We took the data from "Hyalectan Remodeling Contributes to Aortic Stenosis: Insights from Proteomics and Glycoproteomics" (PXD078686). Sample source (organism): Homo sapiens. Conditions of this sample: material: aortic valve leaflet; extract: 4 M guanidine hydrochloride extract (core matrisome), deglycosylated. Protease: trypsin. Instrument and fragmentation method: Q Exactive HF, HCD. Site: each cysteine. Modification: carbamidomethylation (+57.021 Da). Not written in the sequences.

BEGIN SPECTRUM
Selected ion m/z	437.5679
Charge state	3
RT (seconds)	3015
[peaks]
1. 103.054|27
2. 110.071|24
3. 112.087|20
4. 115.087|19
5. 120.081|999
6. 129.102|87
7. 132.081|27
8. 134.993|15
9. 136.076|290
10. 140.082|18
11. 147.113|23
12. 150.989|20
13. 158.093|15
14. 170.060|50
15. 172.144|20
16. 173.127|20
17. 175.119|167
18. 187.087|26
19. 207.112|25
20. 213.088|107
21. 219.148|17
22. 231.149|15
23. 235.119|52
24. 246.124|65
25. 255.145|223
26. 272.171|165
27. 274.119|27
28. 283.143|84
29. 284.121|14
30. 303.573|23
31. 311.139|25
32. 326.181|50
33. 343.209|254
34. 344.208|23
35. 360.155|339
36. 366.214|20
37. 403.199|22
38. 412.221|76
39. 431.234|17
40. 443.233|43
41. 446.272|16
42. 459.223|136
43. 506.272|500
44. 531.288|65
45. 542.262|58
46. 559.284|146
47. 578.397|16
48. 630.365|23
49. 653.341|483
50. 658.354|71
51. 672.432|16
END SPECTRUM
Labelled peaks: 112.09 is imm(R-17), 120.08 is imm(F), 136.08 is imm(Y), 158.09 is y1-17, 172.14 is a2, 175.12 is y1, 213.09 is internal PD, 255.15 is y2-17, 272.17 is y2, 283.14 is internal FY-28, 284.12 is internal APD, 311.14 is internal FY, 326.18 is y3-17, 343.21 is y3, 360.16 is internal PDF, 412.22 is b4, 459.22 is internal PDFV, 506.27 is y4, 542.26 is b5-17, 559.28 is b5, 630.37 is a6, 653.34 is y5, 658.35 is b6
Best match: KAPDFVFYAPR
Est. probability: 99%
Other contenders: none
Monoisotopic mass: 1309.6819 Da
Precursor mass error: -0.0 ppm
Intensity explained: 84%
Bonds covered: 7 of 10